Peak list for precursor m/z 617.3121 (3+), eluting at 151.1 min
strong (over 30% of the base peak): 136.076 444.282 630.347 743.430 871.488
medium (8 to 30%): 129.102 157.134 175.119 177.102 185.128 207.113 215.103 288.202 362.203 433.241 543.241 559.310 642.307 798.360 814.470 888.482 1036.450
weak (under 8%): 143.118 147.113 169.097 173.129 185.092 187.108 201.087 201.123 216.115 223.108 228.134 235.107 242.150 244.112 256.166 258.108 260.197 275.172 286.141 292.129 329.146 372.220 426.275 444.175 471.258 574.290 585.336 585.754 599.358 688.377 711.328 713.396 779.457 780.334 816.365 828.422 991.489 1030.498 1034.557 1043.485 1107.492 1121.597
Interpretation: VN(+0.98)AEQVSSYGALADPSLK, probability 0.98
Mods: deamidation on N2
Formula: C80H128N20O30
Calculated monoisotopic mass: 1848.9105 Da
Neutral mass: 1848.914 Da
Stretches of unproven order: V1-N2, E4-Q5, P15-S16
Ions assigned: {"y1-H2O": 129.102, "imm Y": 136.076, "y1": 147.113, "internal AL-CO": 157.134, "internal SL-CO": 173.129, "internal PS": 185.092, "internal AL": 185.128, "a2": 187.108, "internal AE": 201.087, "internal SL": 201.123, "b2": 215.103, "internal QV": 228.134, "internal GAL": 242.150, "internal ALA": 256.166, "internal EQ": 258.108, "y2": 260.197, "b3": 286.141, "internal YGA": 292.129, "internal AEQ": 329.146, "y7++": 372.220, "y4-H2O": 426.275, "internal N(+0.98)AEQ": 444.175, "y4": 444.282, "b5": 543.241, "y5": 559.310, "y6": 630.347, "b6": 642.307, "b7-H2O": 711.328, "y7": 743.430, "b8-H2O": 798.360, "y8": 814.470, "b8": 816.365, "y9": 871.488, "y10": 1034.557, "b10": 1036.450, "b11": 1107.492, "y11": 1121.597}

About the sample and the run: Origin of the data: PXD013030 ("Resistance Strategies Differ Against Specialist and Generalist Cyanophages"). Recorded for this sample: organism: Synechococcus; treatment: cyanophage infection. For digestion, trypsin was used. Instrument: Q Exactive (fragmentation by HCD).